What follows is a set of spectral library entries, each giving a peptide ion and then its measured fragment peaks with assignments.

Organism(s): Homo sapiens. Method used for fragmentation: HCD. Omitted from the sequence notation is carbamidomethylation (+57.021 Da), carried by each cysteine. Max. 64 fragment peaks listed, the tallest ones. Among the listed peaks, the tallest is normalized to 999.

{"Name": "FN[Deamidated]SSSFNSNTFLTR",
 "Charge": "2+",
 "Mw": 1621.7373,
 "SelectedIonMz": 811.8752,
 "mz": [143.082, 156.565, 168.833, 175.118, 186.215, 212.102, 220.794, 220.818, 228.134, 240.133, 242.077, 242.149, 244.164, 258.144, 263.101, 268.128, 341.108, 342.075, 350.134, 389.251, 423.197, 507.200, 518.757, 529.271, 565.664, 596.213, 618.353, 633.351, 637.371, 658.377, 677.394, 687.558, 729.392, 733.376, 751.412, 759.397, 789.917, 791.424, 804.379, 804.906, 813.511, 838.439, 866.440, 889.436, 923.946, 938.434, 952.483, 1001.507, 1002.534, 1038.500, 1082.544, 1099.544, 1101.506, 1174.582, 1186.587, 1273.621, 1360.656],
 "rel": [87, 78, 73, 177, 92, 98, 77, 96, 92, 392, 160, 105, 134, 146, 149, 480, 112, 137, 117, 130, 106, 113, 111, 605, 854, 125, 184, 139, 150, 119, 171, 156, 129, 146, 392, 191, 148, 149, 164, 155, 991, 683, 129, 146, 141, 562, 999, 229, 186, 157, 490, 546, 145, 188, 469, 814, 179],
 "label": ["", "", "", "y1", "", "", "", "", "", "", "", "", "", "", "b2", "", "", "", "b3", "y3", "", "", "", "", "", "", "", "", "y5", "", "", "", "", "", "y6", "", "", "", "", "", "", "y7", "", "", "", "", "y8", "", "", "", "y9-NH3", "y9", "", "", "y10", "y11", "y12"]}
Reliability: firm

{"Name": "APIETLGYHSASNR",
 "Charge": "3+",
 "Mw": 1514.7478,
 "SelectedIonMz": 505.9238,
 "mz": [141.102, 147.113, 163.086, 167.056, 169.097, 174.055, 175.119, 183.149, 185.092, 187.144, 189.087, 200.139, 211.143, 217.082, 244.165, 246.181, 299.061, 301.059, 336.165, 341.219, 359.204, 373.204, 400.183, 417.038, 418.995, 446.207, 447.230, 476.242, 482.244, 502.748, 529.254, 534.263, 544.252, 547.793, 553.271, 560.805, 565.346, 594.311, 599.280, 603.313, 608.792, 609.289, 611.822, 612.328, 617.794, 630.813, 638.310, 642.821, 651.339, 659.360, 665.333, 671.320, 672.405, 674.333, 712.358, 734.353, 834.387, 837.360, 849.408, 853.481, 891.412, 946.473, 1004.501, 1105.536],
 "rel": [420, 313, 129, 127, 390, 753, 311, 470, 215, 100, 260, 197, 213, 205, 357, 495, 346, 361, 321, 117, 210, 242, 210, 236, 330, 309, 218, 120, 999, 232, 106, 594, 100, 119, 500, 268, 511, 108, 290, 241, 343, 431, 113, 249, 790, 226, 107, 101, 200, 98, 125, 485, 170, 512, 117, 236, 98, 194, 106, 100, 409, 600, 227, 211],
 "label": ["a2", "", "", "", "b2", "", "y1", "", "", "", "", "", "", "", "", "", "", "", "y6 2+", "", "", "", "", "", "", "y8 2+", "y4", "", "y13 3+", "y9 2+", "", "y5", "", "", "y10 2+", "", "", "", "", "", "y11-H2O 2+", "y11-H2O 2+ 13C", "", "", "y11 2+", "", "", "", "", "", "y12-H2O 2+", "y6", "", "y12 2+", "", "", "y7", "", "", "", "y8", "", "y9", "y10"]}
Reliability: firm

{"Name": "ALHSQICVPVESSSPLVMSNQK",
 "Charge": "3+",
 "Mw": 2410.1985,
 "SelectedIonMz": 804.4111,
 "mz": [110.072, 133.043, 138.055, 147.113, 168.066, 169.135, 183.150, 197.129, 199.073, 201.124, 211.145, 213.160, 229.119, 232.114, 237.124, 242.150, 265.119, 310.214, 322.188, 326.172, 331.198, 339.203, 389.215, 395.193, 396.224, 405.702, 413.204, 454.225, 455.235, 458.259, 458.754, 476.251, 503.763, 537.279, 549.754, 553.296, 590.271, 598.279, 607.291, 649.313, 650.365, 698.841, 706.361, 719.388, 751.877, 810.393, 818.453, 819.443, 881.493, 890.422, 900.456, 909.466, 911.455, 916.497, 979.495, 1003.531, 1090.551, 1096.589, 1105.578, 1106.565, 1177.595, 1289.602, 1306.615, 1502.731],
 "rel": [115, 36, 45, 49, 37, 348, 110, 392, 41, 40, 102, 87, 104, 43, 120, 49, 151, 51, 47, 432, 46, 48, 110, 113, 104, 45, 142, 43, 107, 38, 302, 234, 224, 119, 89, 45, 38, 158, 324, 124, 202, 50, 305, 41, 96, 336, 157, 136, 218, 36, 37, 999, 120, 727, 92, 236, 121, 55, 138, 36, 164, 39, 148, 48],
 "label": ["imm(H)", "imm(C(cam))", "", "y1", "", "internal-VP-CO", "internal-PL-CO", "internal-VP", "", "internal-VE-CO", "internal-PL", "internal-LV", "internal-VE", "", "", "internal-QI", "", "internal-PLV", "b3", "internal-PVE", "", "", "y3", "", "", "b7 2+", "internal-PVES", "", "b8 2+", "", "y8 2+", "y4", "b9 2+", "b5", "", "b10 2+", "y5-NH3", "", "y5", "", "b6", "", "y6", "", "y14 2+", "b7", "", "y7", "", "", "", "b8", "", "y8", "", "y9", "y10", "", "b10", "", "y11", "y12-NH3", "y12", "y14"]}
Reliability: firm